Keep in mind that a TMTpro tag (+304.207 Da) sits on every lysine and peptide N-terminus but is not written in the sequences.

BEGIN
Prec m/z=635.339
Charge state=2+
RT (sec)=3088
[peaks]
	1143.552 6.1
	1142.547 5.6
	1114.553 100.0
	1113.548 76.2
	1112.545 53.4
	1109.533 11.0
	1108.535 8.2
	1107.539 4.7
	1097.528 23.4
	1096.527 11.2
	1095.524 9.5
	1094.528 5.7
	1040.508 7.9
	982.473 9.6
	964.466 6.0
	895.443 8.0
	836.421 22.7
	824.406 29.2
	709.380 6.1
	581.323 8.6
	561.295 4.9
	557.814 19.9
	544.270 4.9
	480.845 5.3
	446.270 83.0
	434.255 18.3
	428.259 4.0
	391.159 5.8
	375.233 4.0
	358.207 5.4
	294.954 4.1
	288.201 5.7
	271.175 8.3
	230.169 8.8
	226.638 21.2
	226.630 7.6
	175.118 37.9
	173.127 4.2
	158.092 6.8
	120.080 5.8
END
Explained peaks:
175.118  y1+
288.201  y2+
375.233  y3+
446.270  y4+
561.295  y5+
836.421  y7+
434.255  b1+
581.323  b2+
709.380  b3+
824.406  b4+
895.443  b5+
982.473  b6+
158.092  y1-NH3+
271.175  y2-NH3+
358.207  y3-NH3+
428.259  y4-H2O+
544.270  y5-NH3+
964.466  b6-H2O+
391.159  int FQD
120.080  immonium F
Ranking:
  EFQDASLR (99%)
Mods: only the fixed ones; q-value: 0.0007; From protein: TBC1 domain family member 1 (Tbc1d1, Q60949); Position in protein: 243-250; Organism: Mus musculus

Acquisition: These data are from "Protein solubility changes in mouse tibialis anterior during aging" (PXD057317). The origin of the sample is Mus musculus. Experimental condition: material: tibialis anterior muscle; fraction: 42. Proteolysis was carried out with trypsin. Measured on Orbitrap Exploris 480 (HCD).